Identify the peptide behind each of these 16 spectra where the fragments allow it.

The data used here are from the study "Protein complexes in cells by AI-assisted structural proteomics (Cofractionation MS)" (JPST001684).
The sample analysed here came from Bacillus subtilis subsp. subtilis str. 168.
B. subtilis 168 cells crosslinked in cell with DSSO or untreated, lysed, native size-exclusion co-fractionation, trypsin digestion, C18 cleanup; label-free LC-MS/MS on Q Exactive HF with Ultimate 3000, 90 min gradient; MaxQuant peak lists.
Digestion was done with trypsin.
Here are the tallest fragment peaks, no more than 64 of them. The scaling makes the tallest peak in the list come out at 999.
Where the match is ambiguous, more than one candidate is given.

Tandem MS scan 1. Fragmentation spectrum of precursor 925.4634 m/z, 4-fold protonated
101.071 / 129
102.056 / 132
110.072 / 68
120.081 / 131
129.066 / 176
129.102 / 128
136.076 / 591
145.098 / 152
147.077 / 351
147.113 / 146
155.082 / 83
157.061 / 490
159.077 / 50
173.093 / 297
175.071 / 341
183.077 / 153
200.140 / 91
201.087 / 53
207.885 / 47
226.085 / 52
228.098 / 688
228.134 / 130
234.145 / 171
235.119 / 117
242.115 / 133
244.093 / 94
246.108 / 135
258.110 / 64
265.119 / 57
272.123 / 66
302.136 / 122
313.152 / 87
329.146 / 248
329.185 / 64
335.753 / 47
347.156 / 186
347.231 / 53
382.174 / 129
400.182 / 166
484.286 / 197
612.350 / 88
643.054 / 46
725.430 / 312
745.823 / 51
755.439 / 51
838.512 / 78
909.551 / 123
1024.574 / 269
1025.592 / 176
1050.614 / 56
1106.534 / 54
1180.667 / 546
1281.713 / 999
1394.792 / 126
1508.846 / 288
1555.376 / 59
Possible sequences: {"SSATAEDLPHASFAGQQDTYLNITGVDAILQHISK": 0.90}
Theoretical neutral mass: 3697.8224 Da
Precursor error: +0.6 ppm
Intensity explained: 89%
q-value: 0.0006
Protein: Rifampicin phosphotransferase (rph, O34309)
Protein positions: 117-151
Observed mass: 3697.824 Da
Order not shown by the fragments: A5-L21, G25-V26
Matched peaks: 1281.713: y12 | 228.098: b3-H2O | 136.076: immonium Y | 1180.667: y11 | 157.061: b2-H2O | 147.077: a2 | 175.071: b2 | 725.430: y6 | 173.093: int(AT) | 1508.846: y14 | 1024.574: y9 | 329.146: b4-H2O | 484.286: y4 | 347.156: b4 | 129.066: int(AG) | 234.145: y2 | 400.182: b5-H2O | 183.077: int(AE-H2O) | 145.098: int(AT-CO) | 147.113: y1 | 246.108: b3 | 102.056: immonium E | 120.081: immonium F | 228.134: int(LN) | 101.071: immonium Q | 129.102: y1-H2O | 1394.792: y13 | 909.551: y8 | 302.136: int(TAE) | 235.119: int(PH) | 244.093: int(QD) | 200.140: int(LN-CO) | 612.350: y5 | 155.082: int(AT-H2O) | 838.512: y7 | 110.072: immonium H | 272.123: int(GVD) | 265.119: int(TY) | 201.087: int(AE) | 347.231: y3 | 159.077: int(SA)

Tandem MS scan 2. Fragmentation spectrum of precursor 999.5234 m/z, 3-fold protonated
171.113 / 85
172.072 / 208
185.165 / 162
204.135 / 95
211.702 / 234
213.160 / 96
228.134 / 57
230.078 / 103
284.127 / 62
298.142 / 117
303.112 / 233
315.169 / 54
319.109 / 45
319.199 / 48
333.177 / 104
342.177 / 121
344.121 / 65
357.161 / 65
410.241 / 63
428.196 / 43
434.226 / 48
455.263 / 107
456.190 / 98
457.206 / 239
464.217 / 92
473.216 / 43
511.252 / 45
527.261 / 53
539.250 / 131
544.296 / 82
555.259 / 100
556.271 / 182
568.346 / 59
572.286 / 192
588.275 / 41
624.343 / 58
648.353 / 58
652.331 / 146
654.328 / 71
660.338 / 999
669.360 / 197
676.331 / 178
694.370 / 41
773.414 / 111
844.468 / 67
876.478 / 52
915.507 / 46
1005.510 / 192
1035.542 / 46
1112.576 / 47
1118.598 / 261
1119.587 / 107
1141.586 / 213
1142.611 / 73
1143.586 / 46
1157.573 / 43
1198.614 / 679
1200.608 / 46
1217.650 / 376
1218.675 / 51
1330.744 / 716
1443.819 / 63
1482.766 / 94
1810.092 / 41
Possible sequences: {"GNM(+15.99)VAVVTDGTAVLGLGNIGPEAALPVMEGK": 0.90}
Theoretical neutral mass: 2995.5358 Da
Precursor error: +4.2 ppm
Intensity explained: 48%
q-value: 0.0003
Protein: Bifunctional malic/malolactic enzyme (ytsJ, O34962)
Protein positions: 61-91
Observed mass: 2995.548 Da
Order not shown by the fragments: G1-N2, V4-V6, V7-L16, G17-I19, P21-E22, P26-V27, G30-K31
Matched peaks: 660.338: y6 | 1330.744: y28-H2O 2+ | 1198.614: y12 | 1141.586: y11 | 172.072: b2 | 185.165: int(VL-CO) | 342.177: int(GLGN) | 298.142: int(PEA) | 773.414: y7 | 333.177: y3 | 213.160: int(VL) | 204.135: y2 | 1482.766: y15 | 464.217: y4 | 171.113: int(VA) | 844.468: y8 | 228.134: int(NI) | 315.169: y3-H2O | 915.507: y9 | 319.109: b3 | 588.275: b6

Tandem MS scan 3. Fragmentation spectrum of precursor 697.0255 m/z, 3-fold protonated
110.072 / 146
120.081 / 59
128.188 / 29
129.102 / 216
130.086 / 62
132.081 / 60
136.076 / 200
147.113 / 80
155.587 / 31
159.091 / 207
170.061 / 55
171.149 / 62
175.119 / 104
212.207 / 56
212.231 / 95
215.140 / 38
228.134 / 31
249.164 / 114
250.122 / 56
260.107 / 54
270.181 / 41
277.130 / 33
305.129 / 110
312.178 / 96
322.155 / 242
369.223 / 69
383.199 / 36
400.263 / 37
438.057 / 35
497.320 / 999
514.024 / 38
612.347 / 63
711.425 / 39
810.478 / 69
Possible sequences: {"WYEEGITADTLVVDPPRK": 0.90}
Theoretical neutral mass: 2088.0528 Da
Precursor error: +0.9 ppm
Intensity explained: 64%
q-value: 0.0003
Protein: 23S rRNA (uracil-C(5))-methyltransferase RlmCD (rlmCD, O31503)
Protein positions: 375-392
Observed mass: 2088.055 Da
Order not shown by the fragments: W1-L11, P16-R17
Matched peaks: 497.320: y4 | 322.155: a2 | 129.102: y1-H2O | 159.091: immonium W | 136.076: immonium Y | 249.164: y4 2+ | 147.113: y1 | 810.478: y7 | 612.347: y5 | 130.086: y1-NH3 | 215.140: int(IT) | 400.263: y3

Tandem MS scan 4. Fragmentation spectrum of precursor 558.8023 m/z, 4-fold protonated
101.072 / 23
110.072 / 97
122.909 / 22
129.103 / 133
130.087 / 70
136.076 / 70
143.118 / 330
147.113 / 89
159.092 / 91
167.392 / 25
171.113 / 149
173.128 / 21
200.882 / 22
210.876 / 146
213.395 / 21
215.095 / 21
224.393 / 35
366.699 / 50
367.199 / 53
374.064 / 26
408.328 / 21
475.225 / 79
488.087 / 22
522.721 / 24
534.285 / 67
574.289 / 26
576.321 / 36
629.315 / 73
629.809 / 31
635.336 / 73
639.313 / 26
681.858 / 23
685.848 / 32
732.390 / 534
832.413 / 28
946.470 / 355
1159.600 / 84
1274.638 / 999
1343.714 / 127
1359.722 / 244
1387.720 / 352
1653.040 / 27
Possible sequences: {"DYRRARAAAENIIPTSTGAAK": 0.90}
Theoretical neutral mass: 2231.1771 Da
Precursor error: +1.4 ppm
Intensity explained: 59%
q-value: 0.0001
Protein: Glyceraldehyde-3-phosphate dehydrogenase 1 (gapA, P09124)
Protein positions: 194-214
Observed mass: 2231.180 Da
Order not shown by the fragments: D1-A7, A8-N11, S16-A20
Matched peaks: 1274.638: b11 | 732.390: y8 | 1387.720: b12 | 1359.722: a12 | 129.103: y1-H2O | 1343.714: y14 | 147.113: y1 | 635.336: y7 | 130.087: y1-NH3 | 136.076: immonium Y | 534.285: y6 | 366.699: y8 2+ | 685.848: b12-NH3 2+

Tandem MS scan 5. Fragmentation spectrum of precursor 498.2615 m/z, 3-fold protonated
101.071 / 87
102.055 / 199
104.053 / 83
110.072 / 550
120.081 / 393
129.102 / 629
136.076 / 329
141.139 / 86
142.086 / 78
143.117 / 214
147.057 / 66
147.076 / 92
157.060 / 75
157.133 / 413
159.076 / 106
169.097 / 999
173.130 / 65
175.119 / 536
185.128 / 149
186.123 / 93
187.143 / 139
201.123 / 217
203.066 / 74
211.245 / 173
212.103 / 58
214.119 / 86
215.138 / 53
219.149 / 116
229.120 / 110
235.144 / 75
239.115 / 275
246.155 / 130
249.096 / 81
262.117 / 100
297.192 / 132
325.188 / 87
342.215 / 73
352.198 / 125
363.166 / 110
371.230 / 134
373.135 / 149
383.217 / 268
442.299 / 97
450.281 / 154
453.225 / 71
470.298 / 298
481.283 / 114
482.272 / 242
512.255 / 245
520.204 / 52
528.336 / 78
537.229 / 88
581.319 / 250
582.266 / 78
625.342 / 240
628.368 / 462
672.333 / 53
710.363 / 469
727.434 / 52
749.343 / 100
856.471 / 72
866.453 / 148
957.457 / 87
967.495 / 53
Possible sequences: {"ALTHLC[+71.0371]SALEHAR": 0.90}
Protein: Response regulator aspartate phosphatase J (rapJ, O34327)
Protein positions: 199-211
Observed mass: 1491.763 Da
Matched peaks: 110.072: immonium H | 175.119: y1 | 710.363: b6 | 157.133: a2 | 383.217: y3 | 512.255: y4 | 625.342: y5 | 102.055: immonium E | 185.128: b2 | 246.155: y2 | 352.198: int(LTH) | 957.457: y8

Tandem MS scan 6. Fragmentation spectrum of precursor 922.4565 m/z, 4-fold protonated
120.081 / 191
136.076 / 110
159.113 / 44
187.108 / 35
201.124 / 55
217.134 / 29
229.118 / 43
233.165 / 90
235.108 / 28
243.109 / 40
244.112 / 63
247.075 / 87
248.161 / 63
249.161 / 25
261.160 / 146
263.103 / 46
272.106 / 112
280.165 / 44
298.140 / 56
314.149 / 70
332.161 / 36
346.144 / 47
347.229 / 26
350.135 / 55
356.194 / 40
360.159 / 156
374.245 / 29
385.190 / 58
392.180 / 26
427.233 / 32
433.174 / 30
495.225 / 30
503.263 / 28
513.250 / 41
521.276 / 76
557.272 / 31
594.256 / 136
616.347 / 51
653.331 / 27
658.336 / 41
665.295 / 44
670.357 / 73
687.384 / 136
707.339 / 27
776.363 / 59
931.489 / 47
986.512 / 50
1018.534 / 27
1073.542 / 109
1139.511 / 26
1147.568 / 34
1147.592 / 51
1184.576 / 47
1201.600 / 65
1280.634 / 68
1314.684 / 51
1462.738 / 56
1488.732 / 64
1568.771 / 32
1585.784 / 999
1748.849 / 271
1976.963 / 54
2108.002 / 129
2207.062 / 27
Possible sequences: {"IFLNQAPFSFDLSVMDLYPC[+71.0371]LQSGGTLHC[+71.0371]VTK": 0.90}
Protein: D-alanine--D-alanyl carrier protein ligase (dltA, P39581)
Protein positions: 186-217
Observed mass: 3685.797 Da
Matched peaks: 1585.784: y14 | 1748.849: y15 | 120.081: immonium F | 360.159: int(MDL) | 261.160: b2 | 594.256: int(PFSFD) | 687.384: b6 | 2108.002: y18 | 272.106: int(PC[+71.0371]) | 136.076: immonium Y | 1073.542: y10 | 233.165: a2 | 247.075: int(MD) | 521.276: y4 | 670.357: b6-NH3 | 314.149: int(NQA) | 1280.634: b11 | 1201.600: y11 | 1488.732: y13 | 244.112: int(PC[+71.0371]-CO) | 248.161: y2 | 385.190: int(PC[+71.0371]L) | 1462.738: b13-H2O | 201.124: int(LS) | 350.135: int(SFD) | 1976.963: y17 | 1147.592: b10-H2O | 1314.684: y12 | 616.347: b5 | 986.512: y9 | 1184.576: y11-NH3 | 346.144: int(VMD) | 263.103: int(FD) | 159.113: int(SV-CO) | 229.118: int(DL) | 658.336: y5 | 513.250: int(PC[+71.0371]LQ) | 356.194: int(LNQ) | 243.109: int(NQ) | 332.161: int(PFS) | 187.108: int(SV) | 427.233: int(LNQA) | 1568.771: y14-NH3 | 433.174: int(SVMD) | 374.245: b3 | 503.263: y4-H2O | 235.108: int(FS) | 1018.534: b9 | 2207.062: y19 | 707.339: int(PFSFDL) | 347.229: y3 | 392.180: int(DLY)

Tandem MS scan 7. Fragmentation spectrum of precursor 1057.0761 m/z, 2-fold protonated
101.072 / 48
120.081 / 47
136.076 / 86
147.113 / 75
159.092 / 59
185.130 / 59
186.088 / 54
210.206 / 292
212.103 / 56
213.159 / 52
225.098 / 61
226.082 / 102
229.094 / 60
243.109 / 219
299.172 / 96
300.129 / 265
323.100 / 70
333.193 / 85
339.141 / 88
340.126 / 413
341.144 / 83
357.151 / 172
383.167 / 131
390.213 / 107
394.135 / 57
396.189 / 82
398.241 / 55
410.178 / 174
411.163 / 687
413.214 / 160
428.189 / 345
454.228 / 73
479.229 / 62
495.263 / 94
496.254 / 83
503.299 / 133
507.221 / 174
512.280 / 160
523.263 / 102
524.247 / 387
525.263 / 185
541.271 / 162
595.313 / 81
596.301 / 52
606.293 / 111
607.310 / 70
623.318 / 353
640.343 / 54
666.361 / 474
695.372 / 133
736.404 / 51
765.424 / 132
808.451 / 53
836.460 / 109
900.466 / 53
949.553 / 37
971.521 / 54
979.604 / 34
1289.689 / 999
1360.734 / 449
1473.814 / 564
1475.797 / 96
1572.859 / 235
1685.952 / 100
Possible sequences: {"QNNALVIAPNELAVYLGWK": 0.99}
Theoretical neutral mass: 2112.1368 Da
Precursor error: +0.4 ppm
Intensity explained: 81%
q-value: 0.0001
Protein: UPF0173 metal-dependent hydrolase YtkL (ytkL, Q795U4)
Protein positions: 63-81
Observed mass: 2112.138 Da
Order not shown by the fragments: Q1-N2, P9-E11
Matched peaks: 1289.689: y11 | 411.163: b4-NH3 | 1473.814: y13 | 666.361: y5 | 1360.734: y12 | 340.126: b3-NH3 | 524.247: b5-NH3 | 623.318: b6-NH3 | 428.189: b4 | 300.129: int(NNA) | 1572.859: y14 | 243.109: b2 | 525.263: int(PNELA) | 410.178: b4-H2O | 357.151: b3 | 541.271: b5 | 413.214: int(NNAL) | 503.299: y4 | 765.424: y6 | 836.460: y7 | 390.213: y3 | 226.082: b2-NH3 | 523.263: b5-H2O | 1685.952: y15 | 299.172: int(NAL) | 339.141: b3-H2O | 136.076: immonium Y | 333.193: y2 | 341.144: int(PNE) | 147.113: y1 | 454.228: int(PNEL) | 225.098: b2-H2O | 229.094: int(NN) | 159.092: immonium W | 185.130: int(AL) | 212.103: int(PN) | 398.241: int(NALV) | 186.088: int(NA) | 640.343: b6 | 213.159: int(LV) | 736.404: b7-NH3 | 101.072: a1 | 949.553: y8

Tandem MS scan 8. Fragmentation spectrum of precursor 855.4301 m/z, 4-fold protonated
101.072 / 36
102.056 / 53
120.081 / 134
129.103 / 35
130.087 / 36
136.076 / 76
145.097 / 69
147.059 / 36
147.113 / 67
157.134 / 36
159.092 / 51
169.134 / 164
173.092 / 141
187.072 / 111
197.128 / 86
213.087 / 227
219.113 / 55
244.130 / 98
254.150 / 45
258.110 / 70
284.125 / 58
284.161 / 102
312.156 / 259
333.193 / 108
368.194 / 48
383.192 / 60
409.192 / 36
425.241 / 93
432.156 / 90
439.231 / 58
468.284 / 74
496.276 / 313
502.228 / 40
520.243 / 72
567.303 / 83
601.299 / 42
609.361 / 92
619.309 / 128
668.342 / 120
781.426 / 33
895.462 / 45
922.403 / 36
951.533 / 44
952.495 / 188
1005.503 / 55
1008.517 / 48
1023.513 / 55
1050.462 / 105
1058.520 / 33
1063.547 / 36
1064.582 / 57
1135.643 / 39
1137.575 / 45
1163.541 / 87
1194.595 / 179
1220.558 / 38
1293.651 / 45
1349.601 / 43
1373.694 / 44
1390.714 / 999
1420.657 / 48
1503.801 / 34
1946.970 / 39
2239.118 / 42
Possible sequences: {"TAAFEVC[+71.0371]EQLGEAPDVLAIPVGNAGNITAYWK": 0.90}
Protein: Threonine synthase (thrC, P04990)
Protein positions: 164-195
Observed mass: 3417.691 Da
Matched peaks: 1390.714: y13 | 496.276: int(PDVLA) | 312.156: int(PDV) | 213.087: int(PD) | 952.495: y8 | 1194.595: y11 | 169.134: int(PV-CO) | 173.092: b2 | 120.081: immonium F | 619.309: b6 | 668.342: y5 | 187.072: int(GE) | 333.193: y2 | 1050.462: b9 | 244.130: b3 | 425.241: int(PDVL) | 609.361: int(PDVLAI) | 432.156: int(C[+71.0371]EQ) | 1163.541: b10 | 197.128: int(PV) | 567.303: y4 | 136.076: immonium Y | 520.243: b5 | 258.110: int(EQ) | 145.097: a2 | 147.113: y1 | 383.192: int(APDV) | 284.125: int(APD) | 439.231: y7-H2O 2+ | 219.113: int(AF) | 1005.503: y9-H2O | 1023.513: y9 | 102.056: immonium E | 159.092: immonium W | 368.194: int(PVGN) | 1420.657: b13 | 895.462: y7 | 1293.651: y12 | 254.150: int(PVG) | 1137.575: y10 | 1373.694: y13-NH3 | 1349.601: b12 | 2239.118: y22-NH3 | 601.299: b6-H2O | 502.228: b5-H2O | 1220.558: b11 | 101.072: immonium Q | 130.087: y1-NH3 | 922.403: b8 | 129.103: y1-H2O | 1503.801: y14 | 781.426: y6

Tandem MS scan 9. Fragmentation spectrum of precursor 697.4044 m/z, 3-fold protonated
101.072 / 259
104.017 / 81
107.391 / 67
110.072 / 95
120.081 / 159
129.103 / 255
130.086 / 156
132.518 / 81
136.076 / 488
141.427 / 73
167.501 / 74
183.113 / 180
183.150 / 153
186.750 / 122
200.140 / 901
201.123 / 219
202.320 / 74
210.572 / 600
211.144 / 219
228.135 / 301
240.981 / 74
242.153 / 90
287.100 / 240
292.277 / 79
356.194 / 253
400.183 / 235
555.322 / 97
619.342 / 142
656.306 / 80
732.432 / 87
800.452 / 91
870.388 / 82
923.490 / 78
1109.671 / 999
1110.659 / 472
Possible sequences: {"NIQIGNDLIPLVNNSPLKK": 0.60}
Observed mass: 2089.191 Da
Matched peaks: 1109.671: y10 | 200.140: a2 | 228.135: b2 | 101.072: immonium Q | 129.103: y1-H2O | 356.194: b3 | 287.100: int(GND) | 400.183: int(IGND) | 130.086: y1-NH3 | 800.452: y7

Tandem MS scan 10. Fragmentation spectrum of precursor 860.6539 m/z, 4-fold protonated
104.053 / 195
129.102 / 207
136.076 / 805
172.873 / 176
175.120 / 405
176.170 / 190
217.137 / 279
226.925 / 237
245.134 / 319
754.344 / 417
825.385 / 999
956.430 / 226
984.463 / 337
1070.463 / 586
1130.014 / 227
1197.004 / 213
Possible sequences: {"MLEYGFKDDSLSLHTDLYQINMAETYWR": 0.90}
Theoretical neutral mass: 3438.5901 Da
Precursor error: -1.0 ppm
Intensity explained: 79%
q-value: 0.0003
Protein: Nicotinate phosphoribosyltransferase (pncB, O32090)
Protein positions: 1-28
Observed mass: 3438.586 Da
Order not shown by the fragments: M1-L2, E3-D8, D9-I20, E24-W27
Matched peaks: 825.385: y6 | 136.076: immonium Y | 1070.463: y8 | 754.344: y5 | 175.120: y1 | 984.463: b8 | 245.134: b2 | 217.137: a2 | 956.430: y7 | 104.053: immonium M

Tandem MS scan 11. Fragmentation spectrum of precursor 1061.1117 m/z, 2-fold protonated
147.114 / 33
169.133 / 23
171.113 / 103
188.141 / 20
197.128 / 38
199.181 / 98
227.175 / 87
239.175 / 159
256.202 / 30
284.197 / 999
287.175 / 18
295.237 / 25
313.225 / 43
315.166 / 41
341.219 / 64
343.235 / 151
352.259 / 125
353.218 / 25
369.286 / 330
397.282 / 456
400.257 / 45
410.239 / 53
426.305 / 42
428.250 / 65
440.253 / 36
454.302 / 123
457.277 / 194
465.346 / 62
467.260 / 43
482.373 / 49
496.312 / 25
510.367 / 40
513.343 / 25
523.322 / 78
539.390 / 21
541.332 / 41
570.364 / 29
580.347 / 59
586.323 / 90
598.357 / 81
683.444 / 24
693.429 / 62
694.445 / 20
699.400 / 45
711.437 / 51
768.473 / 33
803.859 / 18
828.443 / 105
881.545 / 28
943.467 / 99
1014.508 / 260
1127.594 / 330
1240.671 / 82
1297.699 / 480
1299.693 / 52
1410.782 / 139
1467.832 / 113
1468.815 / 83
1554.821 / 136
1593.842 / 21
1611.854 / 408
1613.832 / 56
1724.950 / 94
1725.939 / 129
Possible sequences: {"IGLILGSGLGILADEIENPVK": 0.99}
Theoretical neutral mass: 2120.2093 Da
Precursor error: -0.2 ppm
Intensity explained: 79%
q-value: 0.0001
Protein: Purine nucleoside phosphorylase 1 (punA, P46354)
Protein positions: 22-42
Observed mass: 2120.209 Da
Order not shown by the fragments: I1-G2, P19-V20
Matched peaks: 284.197: b3 | 1297.699: y12 | 397.282: b4 | 1611.854: y16 | 1127.594: y10 | 369.286: a4 | 1014.508: y9 | 457.277: y4 | 343.235: y3 | 1410.782: y13 | 1554.821: y15 | 1725.939: y17 M+1 | 1467.832: y14 | 828.443: y7 | 171.113: b2 | 943.467: y8 | 199.181: int(LI-CO) | 1724.950: y17 | 586.323: y5 | 227.175: int(LI) | 1240.671: y11 | 341.219: int(GLGI) | 693.429: b8-H2O | 711.437: b8 | 482.373: a5 | 699.400: y6 | 315.166: int(LGSG) | 510.367: b5 | 197.128: int(PV) | 440.253: y4-NH3 | 147.114: y1 | 256.202: a3 | 881.545: b10 | 683.444: a8 | 169.133: int(PV-CO) | 1593.842: y16-H2O

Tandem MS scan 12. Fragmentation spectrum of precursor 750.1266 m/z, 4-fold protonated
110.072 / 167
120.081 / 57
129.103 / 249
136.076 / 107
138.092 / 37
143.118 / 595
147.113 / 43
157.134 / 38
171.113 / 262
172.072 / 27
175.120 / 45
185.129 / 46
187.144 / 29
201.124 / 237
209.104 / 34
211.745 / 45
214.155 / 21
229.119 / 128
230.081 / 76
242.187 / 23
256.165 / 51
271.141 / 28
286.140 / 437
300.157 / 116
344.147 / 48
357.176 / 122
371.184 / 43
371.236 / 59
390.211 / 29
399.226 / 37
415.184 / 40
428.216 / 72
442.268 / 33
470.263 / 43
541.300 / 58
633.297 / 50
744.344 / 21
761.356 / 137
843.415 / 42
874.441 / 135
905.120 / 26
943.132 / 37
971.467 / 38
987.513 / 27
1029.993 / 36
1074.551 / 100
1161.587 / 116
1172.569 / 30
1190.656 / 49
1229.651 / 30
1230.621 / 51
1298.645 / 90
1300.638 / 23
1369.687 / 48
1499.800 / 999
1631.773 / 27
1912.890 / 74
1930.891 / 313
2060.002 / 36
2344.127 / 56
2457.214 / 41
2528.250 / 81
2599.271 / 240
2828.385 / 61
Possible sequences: {"GLDIAALGDIKPSDFDAHSSLIQNETNR": 0.99}
Theoretical neutral mass: 2996.4839 Da
Precursor error: -2.2 ppm
Intensity explained: 66%
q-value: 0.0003
Protein: Galactokinase (galK, P39574)
Protein positions: 241-268
Observed mass: 2996.477 Da
Order not shown by the fragments: G1-L2, G8-I10, P12-D14, F15-D16, N24-E25, T26-N27
Matched peaks: 143.118: a2 | 286.140: b3 | 1930.891: y17 | 171.113: b2 | 2599.271: y24 | 201.124: int(SL) | 110.072: immonium H | 761.356: y6 | 874.441: y7 | 229.119: int(LD) | 357.176: int(ALGD) | 300.157: int(DIA) | 1161.587: y10 | 1074.551: y9 | 1298.645: y11 | 2528.250: y23 | 1912.890: y17-H2O | 428.216: int(KPSD) | 541.300: b6 | 120.081: immonium F | 2344.127: y21 | 256.165: int(IAA) | 633.297: y5 | 1369.687: y12 | 185.129: int(IA) | 175.120: y1 | 470.263: b5 | 843.415: y23 3+ | 2457.214: y22 | 157.134: int(IA-CO) | 399.226: b4 | 943.132: y26 3+ | 1029.993: y18 2+ | 209.104: int(AH) | 442.268: a5 | 1172.569: y21 2+ | 390.211: y3 | 987.513: y8 | 1631.773: y14 | 242.187: int(IK)

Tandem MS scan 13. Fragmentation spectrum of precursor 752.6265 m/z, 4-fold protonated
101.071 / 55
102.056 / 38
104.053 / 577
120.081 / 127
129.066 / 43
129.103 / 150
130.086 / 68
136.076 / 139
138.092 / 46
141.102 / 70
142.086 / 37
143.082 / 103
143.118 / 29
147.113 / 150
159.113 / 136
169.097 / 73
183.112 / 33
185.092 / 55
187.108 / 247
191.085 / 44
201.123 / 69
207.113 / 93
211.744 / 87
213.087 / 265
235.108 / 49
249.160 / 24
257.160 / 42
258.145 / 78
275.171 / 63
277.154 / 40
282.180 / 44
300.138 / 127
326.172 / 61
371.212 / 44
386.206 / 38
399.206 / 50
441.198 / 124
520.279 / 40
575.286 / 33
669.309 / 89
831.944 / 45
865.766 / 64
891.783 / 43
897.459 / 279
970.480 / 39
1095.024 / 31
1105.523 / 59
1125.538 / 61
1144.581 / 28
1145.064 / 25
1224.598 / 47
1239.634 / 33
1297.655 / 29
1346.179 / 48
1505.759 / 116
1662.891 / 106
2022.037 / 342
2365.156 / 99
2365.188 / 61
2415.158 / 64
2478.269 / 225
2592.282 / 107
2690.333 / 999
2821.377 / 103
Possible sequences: {"VSMPDIDIDFPDTRRDEVIQYVQQK": 0.90}
Theoretical neutral mass: 3006.4757 Da
Precursor error: +0.4 ppm
Intensity explained: 73%
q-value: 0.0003
Protein: DNA polymerase III subunit alpha (dnaE, O34623)
Protein positions: 378-402
Observed mass: 3006.477 Da
Order not shown by the fragments: V1-S2, P4-D5, D7-D9, F10-D12, T13-Q23
Matched peaks: 2690.333: y22 | 104.053: immonium M | 2022.037: y16 | 897.459: y22 3+ | 213.087: int(PD) | 187.108: b2 | 2478.269: y20 | 129.103: y1-H2O | 147.113: y1 | 136.076: immonium Y | 159.113: a2 | 300.138: b3-H2O | 120.081: immonium F | 441.198: int(PDID) | 1662.891: y13 | 2821.377: y23 | 669.309: int(PDIDID) | 258.145: y2-NH3 | 169.097: b2-H2O | 130.086: y1-NH3 | 275.171: y2 | 326.172: int(PDI) | 2365.188: y19 | 101.071: immonium Q | 185.092: int(PD-CO) | 138.092: y2 2+ | 831.944: y13 2+ | 257.160: y2-H2O | 386.206: y3-NH3 | 102.056: immonium E | 1239.634: y20 2+

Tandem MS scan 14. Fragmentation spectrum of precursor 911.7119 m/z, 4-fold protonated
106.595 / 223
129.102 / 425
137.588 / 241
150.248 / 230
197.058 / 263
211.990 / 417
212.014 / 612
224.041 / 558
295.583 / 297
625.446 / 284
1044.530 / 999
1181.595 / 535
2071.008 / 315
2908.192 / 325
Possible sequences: {"KPYTLVNNYGPTENTVVATSAEIHPEEGSLSIGR": 0.60}
Observed mass: 3642.818 Da
Matched peaks: 1044.530: y10 | 1181.595: y11

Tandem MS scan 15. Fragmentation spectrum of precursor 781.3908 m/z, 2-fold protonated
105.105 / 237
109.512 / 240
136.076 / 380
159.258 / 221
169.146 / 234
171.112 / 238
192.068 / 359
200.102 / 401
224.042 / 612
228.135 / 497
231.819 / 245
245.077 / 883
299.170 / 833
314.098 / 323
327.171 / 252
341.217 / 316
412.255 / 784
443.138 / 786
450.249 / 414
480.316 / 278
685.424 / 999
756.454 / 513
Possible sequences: {"(-17.03)-QSDEVTYAPQTIVK": 0.90}
Theoretical neutral mass: 1560.7672 Da
Precursor error: -0.1 ppm
Intensity explained: 30%
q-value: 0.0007
Protein: 3'-5' exoribonuclease YhaM (yhaM, O07521)
Protein positions: 55-68
Observed mass: 1560.767 Da
Order not shown by the fragments: Q1-D3, V5-Y7, P9-K14
Matched peaks: 685.424: y6 | 443.138: b4 | 756.454: y7 | 136.076: immonium Y | 314.098: b3

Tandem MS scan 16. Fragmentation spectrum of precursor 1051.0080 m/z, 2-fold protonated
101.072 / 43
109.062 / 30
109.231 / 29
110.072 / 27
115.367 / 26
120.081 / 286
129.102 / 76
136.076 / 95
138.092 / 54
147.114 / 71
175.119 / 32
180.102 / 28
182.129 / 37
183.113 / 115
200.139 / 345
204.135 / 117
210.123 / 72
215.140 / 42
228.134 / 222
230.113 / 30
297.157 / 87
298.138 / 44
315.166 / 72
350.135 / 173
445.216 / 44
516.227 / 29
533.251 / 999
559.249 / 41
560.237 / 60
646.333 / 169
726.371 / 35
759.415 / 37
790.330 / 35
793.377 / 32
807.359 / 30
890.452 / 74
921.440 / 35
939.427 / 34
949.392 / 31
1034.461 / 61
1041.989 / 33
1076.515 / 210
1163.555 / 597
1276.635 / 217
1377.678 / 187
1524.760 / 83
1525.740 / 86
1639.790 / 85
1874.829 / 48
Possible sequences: {"QVSFDFTISGEMLLPC[+71.0371]SR": 0.45, "QVSFDFTISGEMILPC[+71.0371]SR": 0.45}
These differ only by I and L, which have the same mass.
Observed mass: 2100.001 Da
Matched peaks, assuming the first: 533.251: y4 | 1163.555: y10 | 200.139: a2 | 120.081: immonium F | 228.134: b2 | 1276.635: y11 | 1076.515: y9 | 1377.678: y12 | 350.135: int(SFD) | 646.333: y5 | 297.157: b3-H2O | 1639.790: y14 | 1524.760: y13 | 890.452: y7 | 315.166: b3 | 210.123: b2-H2O | 560.237: b5-NH3 | 445.216: b4-NH3 | 298.138: b3-NH3 | 101.072: a1 | 215.140: int(TI) | 559.249: b5-H2O | 759.415: y6 | 921.440: b8-NH3 | 1041.989: prec-H2O 2+ | 175.119: y1 | 807.359: b7-H2O | 516.227: y4-NH3